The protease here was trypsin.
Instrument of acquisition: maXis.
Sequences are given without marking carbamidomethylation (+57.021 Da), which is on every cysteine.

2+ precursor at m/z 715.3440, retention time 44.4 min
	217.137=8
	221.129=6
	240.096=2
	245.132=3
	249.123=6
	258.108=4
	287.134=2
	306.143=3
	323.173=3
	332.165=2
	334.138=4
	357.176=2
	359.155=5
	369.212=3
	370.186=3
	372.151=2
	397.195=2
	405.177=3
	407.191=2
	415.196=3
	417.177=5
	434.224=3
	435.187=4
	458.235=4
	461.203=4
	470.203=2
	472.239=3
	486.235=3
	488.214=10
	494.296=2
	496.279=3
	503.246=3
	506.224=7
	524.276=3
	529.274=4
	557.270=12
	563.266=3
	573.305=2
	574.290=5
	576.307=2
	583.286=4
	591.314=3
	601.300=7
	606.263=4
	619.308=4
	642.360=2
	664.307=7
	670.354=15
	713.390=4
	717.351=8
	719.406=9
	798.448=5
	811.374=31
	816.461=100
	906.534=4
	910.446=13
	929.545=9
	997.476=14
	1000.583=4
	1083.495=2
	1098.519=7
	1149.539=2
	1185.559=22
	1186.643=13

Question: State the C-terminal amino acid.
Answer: R, that is, arginine.

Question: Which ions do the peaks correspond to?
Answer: 217.137 [a2], 245.132 [b2], 332.165 [b3], 415.196 [b4-H2O], 434.224 [y3], 563.266 [y4], 591.314 [a6], 601.300 [b6-H2O], 619.308 [b6], 664.307 [y5], 811.374 [y6], 910.446 [y7], 997.476 [y8], 1098.519 [y9], 1185.559 [y10]

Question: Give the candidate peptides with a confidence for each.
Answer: {"MLSTSVFTECVR": "almost certain"}